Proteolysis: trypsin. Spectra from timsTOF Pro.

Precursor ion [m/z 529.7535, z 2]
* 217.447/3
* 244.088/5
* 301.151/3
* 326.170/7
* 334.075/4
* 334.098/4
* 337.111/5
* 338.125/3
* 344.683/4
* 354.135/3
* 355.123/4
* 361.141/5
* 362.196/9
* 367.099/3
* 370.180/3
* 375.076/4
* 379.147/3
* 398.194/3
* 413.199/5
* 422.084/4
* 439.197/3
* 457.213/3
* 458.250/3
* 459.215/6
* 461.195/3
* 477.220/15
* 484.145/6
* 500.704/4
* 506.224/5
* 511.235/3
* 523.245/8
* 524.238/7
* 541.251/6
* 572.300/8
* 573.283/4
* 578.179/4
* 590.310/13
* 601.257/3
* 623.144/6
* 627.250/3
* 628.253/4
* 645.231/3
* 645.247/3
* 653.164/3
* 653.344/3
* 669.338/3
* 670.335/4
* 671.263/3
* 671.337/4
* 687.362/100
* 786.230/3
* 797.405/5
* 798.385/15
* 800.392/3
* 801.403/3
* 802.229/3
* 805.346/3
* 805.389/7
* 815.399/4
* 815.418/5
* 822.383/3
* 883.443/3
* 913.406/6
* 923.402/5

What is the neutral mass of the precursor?
Taking the proton mass 1.00728 off the m/z and then multiplying by 2 gives 1057.492 Da.

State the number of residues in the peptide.
9 residues long.

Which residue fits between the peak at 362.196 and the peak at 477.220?
The observed gap, 115.024, agrees with the residue mass of aspartate (D), 115.027.

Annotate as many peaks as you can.
- 244.088: b2+
- 326.170: internal-PLD
- 354.135: b3-H2O+
- 355.123: b3-NH3+
- 362.196: y3+
- 413.199: internal-PLDS
- 459.215: y4-H2O+
- 477.220: y4+
- 572.300: y5-H2O+
- 573.283: y5-NH3+
- 590.310: y5+
- 670.335: y6-NH3+
- 687.362: y6+
- 797.405: y7-H2O+
- 798.385: y7-NH3+
- 815.418: y7+

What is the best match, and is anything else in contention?
ENQPLDSQK - near certain, 99%

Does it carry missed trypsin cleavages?
Missed sites: 0.

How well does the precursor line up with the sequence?
The error is -10.9 ppm, given a calculated m/z of 529.7593.

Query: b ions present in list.
b2.

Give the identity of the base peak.
The peak at m/z 687.362 comes from y6+, that is, the last 6 residues (PLDSQK), charge 1+.